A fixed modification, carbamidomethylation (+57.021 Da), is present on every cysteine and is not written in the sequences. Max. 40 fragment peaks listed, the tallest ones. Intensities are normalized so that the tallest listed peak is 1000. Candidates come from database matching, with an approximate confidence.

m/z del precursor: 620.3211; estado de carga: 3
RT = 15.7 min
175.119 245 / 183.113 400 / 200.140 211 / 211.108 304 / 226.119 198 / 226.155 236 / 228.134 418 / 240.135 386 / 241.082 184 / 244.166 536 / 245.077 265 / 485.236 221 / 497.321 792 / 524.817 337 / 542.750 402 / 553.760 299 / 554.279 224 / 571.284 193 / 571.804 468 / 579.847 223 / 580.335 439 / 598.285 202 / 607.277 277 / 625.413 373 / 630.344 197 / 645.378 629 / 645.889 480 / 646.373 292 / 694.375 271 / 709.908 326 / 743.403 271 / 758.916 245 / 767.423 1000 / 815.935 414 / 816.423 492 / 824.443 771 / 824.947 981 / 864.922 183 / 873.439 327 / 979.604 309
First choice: LNDELQS(+79.97)PEKKPRPK [99%]
PTMs: phosphorylation on S7
Formula: C77H132N23O28P
Precursor mass error: +3.5 ppm
Share of listed intensity explained: 58%
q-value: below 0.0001
Measured neutral mass: 1857.941 Da
Assigned peaks: 244.17 -> y2, 497.32 -> y4, 625.41 -> y5, 979.60 -> y8, 694.38 -> y11++, 816.42 -> y13++, 873.44 -> y14++, 228.13 -> b2, 226.16 -> y2-H2O, 524.82 -> y9-H3PO4++, 645.38 -> y11-H3PO4++, 709.91 -> y12-H3PO4++, 767.42 -> y13-H3PO4++, 824.44 -> y14-H3PO4++, 864.92 -> y14-NH3++, 211.11 -> b2-NH3, 200.14 -> a2, 245.08 -> int(DE), 824.95 -> y14-H3PO4++ 13C

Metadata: The sample analysed here came from Mus musculus. Recorded for this sample: strain: C57; material: sensorimotor cortex homogenate; treatment: monomeric alpha-synuclein (control); time: 3 months post-injection; extract: phosphopeptide enrichment (PolyMAC). Protein cleavage by trypsin. The peptide ions were fragmented by HCD; the mass spectrometer was Orbitrap Fusion Lumos.